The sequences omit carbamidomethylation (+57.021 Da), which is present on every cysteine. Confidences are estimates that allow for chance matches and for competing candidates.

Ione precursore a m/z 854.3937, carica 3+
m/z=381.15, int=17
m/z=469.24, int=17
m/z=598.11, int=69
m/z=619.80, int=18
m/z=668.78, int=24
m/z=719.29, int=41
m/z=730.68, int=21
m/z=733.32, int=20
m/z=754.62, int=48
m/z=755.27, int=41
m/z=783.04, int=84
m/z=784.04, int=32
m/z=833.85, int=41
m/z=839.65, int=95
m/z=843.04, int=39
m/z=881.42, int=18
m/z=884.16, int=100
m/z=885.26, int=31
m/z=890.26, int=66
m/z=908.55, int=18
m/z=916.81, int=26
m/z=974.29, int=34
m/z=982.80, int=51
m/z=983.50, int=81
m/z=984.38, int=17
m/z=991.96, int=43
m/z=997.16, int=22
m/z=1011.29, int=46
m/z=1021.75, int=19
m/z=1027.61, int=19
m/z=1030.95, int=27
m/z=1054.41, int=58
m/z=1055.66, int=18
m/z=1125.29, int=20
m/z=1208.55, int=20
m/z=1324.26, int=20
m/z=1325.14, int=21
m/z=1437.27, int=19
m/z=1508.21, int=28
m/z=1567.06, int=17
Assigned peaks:
| m/z | ion |
|---|---|
| 381.15 | y(3) |
| 916.81 | y(17)^2 |
| 1030.95 | y(19)^2 |
| 1021.75 | y(19)-H2O^2 |
| 974.29 | y(18)^2 or b(8) |
Matches:
- IDSWLDPFGDSTGDAYQLAQSM(ox)K (probable)
Elemental formula: C112H165N27O40S | Explained intensity: 9% | Bonds covered: 3 of 22 | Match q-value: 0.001 | Taxon: Trichococcus patagoniensis | Measured neutral mass: 2560.159 Da | Residues whose order the peaks leave open: I1-W4, L5-D6, P7-Q20, S21-K23

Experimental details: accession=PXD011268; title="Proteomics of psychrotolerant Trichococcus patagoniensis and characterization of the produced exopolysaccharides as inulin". Sample organism: Trichococcus patagoniensis. The sample: strain: DSM 18806T; material: cells; treatment: growth at 0 °C; extract: French press lysate, in-gel tryptic digest; fraction: gel slice d. Protease used: trypsin. Measured on LTQ Orbitrap (CID). Fragment m/z values are accurate only to about 0.5.